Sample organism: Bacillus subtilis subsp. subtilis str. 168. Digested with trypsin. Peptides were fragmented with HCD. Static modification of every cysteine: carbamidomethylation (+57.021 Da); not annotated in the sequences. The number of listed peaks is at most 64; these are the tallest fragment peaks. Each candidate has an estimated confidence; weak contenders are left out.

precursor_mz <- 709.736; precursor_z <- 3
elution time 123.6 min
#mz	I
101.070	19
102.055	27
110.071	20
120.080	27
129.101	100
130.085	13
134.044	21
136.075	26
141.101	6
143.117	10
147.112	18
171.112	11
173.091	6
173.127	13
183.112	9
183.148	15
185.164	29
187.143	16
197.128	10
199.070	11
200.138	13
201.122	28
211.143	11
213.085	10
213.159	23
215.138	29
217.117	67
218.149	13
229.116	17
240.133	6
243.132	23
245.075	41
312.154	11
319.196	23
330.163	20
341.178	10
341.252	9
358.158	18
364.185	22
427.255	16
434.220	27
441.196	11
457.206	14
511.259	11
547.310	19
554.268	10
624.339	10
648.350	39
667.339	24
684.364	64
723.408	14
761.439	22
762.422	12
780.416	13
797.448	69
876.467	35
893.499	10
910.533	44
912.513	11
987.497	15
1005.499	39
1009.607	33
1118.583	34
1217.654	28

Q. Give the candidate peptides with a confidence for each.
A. KVIDNNIIVLEDLTLDTAK (high)

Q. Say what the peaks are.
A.
m/z 102.055: imm(E)
m/z 129.101: y1-H2O
m/z 130.085: y1-NH3
m/z 147.112: y1
m/z 173.091: internal TA
m/z 185.164: internal VI-CO
m/z 187.143: internal LT-CO
m/z 197.128: internal LT-H2O
m/z 200.138: y2-H2O
m/z 201.122: y2-NH3
m/z 211.143: b2-NH3
m/z 213.159: internal VI
m/z 215.138: internal LT
m/z 218.149: y2
m/z 229.116: internal ID
m/z 243.132: internal LE
m/z 245.075: internal ED
m/z 312.154: internal DLT-H2O
m/z 319.196: y3
m/z 330.163: internal DLT
m/z 341.252: b3
m/z 358.158: internal LED
m/z 434.220: y4
m/z 547.310: y5
m/z 648.350: y6
m/z 667.339: b6-NH3
m/z 684.364: b6
m/z 761.439: y7
m/z 780.416: b7-NH3
m/z 797.448: b7
m/z 876.467: y8
m/z 893.499: b8-NH3
m/z 910.533: b8
m/z 987.497: y9-H2O
m/z 1005.499: y9
m/z 1009.607: b9
m/z 1118.583: y10
m/z 1217.654: y11

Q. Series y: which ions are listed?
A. y1, y2, y3, y4, y5, y6, y7, y8, y9, y10 and y11.

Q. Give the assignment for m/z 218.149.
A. The signal at m/z 218.149 corresponds to y2, namely the last 2 residues (AK), charge 1+.

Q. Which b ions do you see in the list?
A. b3, b6, b7, b8 and b9.